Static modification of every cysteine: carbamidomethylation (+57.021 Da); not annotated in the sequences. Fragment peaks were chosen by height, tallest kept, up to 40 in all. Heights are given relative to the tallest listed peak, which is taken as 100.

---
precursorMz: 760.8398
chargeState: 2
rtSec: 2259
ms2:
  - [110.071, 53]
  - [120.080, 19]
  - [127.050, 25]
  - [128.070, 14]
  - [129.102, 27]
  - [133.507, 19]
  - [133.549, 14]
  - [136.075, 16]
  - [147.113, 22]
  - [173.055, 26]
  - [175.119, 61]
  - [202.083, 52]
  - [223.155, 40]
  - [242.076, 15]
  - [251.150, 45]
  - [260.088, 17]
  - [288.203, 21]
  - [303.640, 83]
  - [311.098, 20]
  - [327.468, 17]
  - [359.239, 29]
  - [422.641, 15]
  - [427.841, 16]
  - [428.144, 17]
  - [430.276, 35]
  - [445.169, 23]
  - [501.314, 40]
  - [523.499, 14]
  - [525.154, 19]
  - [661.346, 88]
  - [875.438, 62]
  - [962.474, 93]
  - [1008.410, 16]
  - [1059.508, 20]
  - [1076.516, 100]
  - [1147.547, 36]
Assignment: GDSNANSDVCAAALR
Chance of being right: 0.99
Also possible: -
Precursor mass error: -2.3 ppm; Intensity explained: 58%; Cleavages seen: 12 of 14; From protein: Proline-, glutamic acid- and leucine-rich protein 1 (PELP1, Q8IZL8); Species: Homo sapiens; Measured neutral mass: 1519.665 Da; Residues the ladder does not order: G1-D2, D8-V9
Ion assignments:
b_2 173.055
y_1 175.119
int. SN 202.083
b_3-18 242.076
b_3 260.088
y_2 288.203
y_3 359.239
b_5-17 428.144
y_4 430.276
b_5 445.169
y_5 501.314
y_6 661.346
y_8 875.438
y_9 962.474
y_10 1076.516
y_11 1147.547

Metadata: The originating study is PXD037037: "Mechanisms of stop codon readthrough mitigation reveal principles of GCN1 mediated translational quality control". Organisms in this study: Caenorhabditis elegans and Homo sapiens. Peptides were produced with trypsin as the protease. Instrument used: Q Exactive HF. Fragmentation used: HCD.